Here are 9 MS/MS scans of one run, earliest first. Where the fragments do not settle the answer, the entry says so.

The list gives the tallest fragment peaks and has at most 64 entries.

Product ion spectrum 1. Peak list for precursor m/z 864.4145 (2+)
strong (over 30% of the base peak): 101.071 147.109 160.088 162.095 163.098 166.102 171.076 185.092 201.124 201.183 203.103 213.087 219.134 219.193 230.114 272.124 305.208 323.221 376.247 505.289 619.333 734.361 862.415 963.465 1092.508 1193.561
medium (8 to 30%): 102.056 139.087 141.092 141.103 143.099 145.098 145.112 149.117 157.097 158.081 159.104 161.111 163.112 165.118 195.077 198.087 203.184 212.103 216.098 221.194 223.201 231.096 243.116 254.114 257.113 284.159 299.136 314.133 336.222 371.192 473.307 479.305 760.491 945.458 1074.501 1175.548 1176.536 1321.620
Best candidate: unidentified

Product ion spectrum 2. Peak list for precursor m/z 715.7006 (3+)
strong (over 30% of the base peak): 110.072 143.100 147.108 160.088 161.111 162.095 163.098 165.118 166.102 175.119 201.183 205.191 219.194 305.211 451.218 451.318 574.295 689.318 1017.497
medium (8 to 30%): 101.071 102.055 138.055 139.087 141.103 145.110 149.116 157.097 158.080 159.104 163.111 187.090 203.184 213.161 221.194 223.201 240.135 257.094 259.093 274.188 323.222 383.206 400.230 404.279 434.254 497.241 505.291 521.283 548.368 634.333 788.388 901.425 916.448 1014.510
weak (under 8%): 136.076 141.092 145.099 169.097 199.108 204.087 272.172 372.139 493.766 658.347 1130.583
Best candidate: not identified
Some peaks fit a peptide that may have been co-isolated: [iTRAQ8plex]-TDHGADIITQVDSSPQR/3 at m/z 715.37, with y1 175.119, y3 400.230, b2 521.283, y5 574.295, b3 658.347, y6 689.318, y7 788.388, y8 916.448, b7 1014.510, y9 1017.497, y10 1130.583

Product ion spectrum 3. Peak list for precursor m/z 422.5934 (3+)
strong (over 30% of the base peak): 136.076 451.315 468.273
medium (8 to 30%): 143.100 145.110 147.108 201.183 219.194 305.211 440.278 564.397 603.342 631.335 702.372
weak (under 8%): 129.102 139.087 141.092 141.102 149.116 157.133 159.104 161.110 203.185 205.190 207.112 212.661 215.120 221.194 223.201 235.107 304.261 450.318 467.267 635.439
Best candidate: [Acetyl]-M[Oxidation]RRTVLK[iTRAQ8plex] - very low, 30%; alternatively other - moderate, 70%
Fragment assignments:
305.211  intact tag
451.315  y1
564.397  y2
702.372  b5

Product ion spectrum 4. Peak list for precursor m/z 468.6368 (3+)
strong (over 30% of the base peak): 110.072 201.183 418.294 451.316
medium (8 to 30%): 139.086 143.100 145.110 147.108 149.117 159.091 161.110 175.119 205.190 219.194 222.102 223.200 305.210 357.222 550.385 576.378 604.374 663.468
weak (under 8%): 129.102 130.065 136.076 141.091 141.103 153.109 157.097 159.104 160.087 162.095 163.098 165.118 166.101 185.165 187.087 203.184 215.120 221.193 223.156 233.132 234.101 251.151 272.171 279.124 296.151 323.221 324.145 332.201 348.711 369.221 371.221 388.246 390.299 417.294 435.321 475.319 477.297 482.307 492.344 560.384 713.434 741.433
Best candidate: none found

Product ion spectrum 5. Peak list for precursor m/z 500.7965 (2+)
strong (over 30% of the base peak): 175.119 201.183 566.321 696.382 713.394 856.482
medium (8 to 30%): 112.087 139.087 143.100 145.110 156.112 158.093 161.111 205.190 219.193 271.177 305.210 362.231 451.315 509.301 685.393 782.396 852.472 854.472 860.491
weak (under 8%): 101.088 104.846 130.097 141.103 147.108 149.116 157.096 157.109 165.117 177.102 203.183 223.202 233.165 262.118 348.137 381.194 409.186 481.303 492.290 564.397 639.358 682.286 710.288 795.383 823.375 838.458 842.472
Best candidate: no reliable match

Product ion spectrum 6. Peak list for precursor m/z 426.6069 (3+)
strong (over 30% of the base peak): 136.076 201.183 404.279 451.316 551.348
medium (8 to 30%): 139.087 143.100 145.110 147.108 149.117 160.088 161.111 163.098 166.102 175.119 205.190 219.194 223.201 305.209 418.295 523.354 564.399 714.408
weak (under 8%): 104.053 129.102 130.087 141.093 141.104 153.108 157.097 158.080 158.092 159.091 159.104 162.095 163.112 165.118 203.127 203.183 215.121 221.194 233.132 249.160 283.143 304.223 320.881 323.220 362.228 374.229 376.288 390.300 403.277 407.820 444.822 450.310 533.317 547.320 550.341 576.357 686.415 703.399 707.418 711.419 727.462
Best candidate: no peptide assigned

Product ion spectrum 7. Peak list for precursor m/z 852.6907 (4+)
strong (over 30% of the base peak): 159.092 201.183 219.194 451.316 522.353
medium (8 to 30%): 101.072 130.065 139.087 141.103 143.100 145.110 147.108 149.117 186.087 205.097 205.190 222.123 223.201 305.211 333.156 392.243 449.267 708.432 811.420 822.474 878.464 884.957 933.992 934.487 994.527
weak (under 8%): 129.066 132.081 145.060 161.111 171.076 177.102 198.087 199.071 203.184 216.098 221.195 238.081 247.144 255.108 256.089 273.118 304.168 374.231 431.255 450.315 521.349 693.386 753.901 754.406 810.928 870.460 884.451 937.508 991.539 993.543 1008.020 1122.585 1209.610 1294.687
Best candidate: none found
Some peaks fit a peptide that may have been co-isolated: [iTRAQ8plex]-SGPFGQLFRPDNFVFGQSGAGNNWAK[iTRAQ8plex]/4 at m/z 852.44, with b2 449.267, y1 451.316, y2 522.353, b4 693.386, y3 708.432, y4 822.474, b6 878.464, y6 993.543

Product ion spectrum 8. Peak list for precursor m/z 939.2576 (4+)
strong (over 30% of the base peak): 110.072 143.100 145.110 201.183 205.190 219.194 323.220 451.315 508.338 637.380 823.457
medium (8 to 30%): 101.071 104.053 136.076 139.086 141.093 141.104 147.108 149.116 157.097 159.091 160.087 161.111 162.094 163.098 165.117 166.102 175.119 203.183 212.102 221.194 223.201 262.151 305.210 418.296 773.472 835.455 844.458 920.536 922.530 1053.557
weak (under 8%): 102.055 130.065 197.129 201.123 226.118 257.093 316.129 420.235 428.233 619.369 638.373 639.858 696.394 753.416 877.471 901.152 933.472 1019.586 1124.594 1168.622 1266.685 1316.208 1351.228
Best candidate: no reliable match

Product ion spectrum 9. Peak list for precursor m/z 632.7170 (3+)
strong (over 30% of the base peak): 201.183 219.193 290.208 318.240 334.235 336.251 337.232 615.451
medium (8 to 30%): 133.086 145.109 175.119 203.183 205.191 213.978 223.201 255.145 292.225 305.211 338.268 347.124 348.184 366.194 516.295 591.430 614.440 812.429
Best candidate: unassigned

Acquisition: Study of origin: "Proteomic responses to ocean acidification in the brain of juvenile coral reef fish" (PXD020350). Organism(s): Acanthochromis polyacanthus. The sample: material: whole brain; time: juvenile, 5 weeks old; extract: protein, tryptic peptides, SCX fractionated; mixed channels: control and elevated CO2 (short-term, long-term, inter-generational) for sensitive and tolerant parental phenotypes. enzyme=trypsin. Mass spectrometer: Q Exactive HF.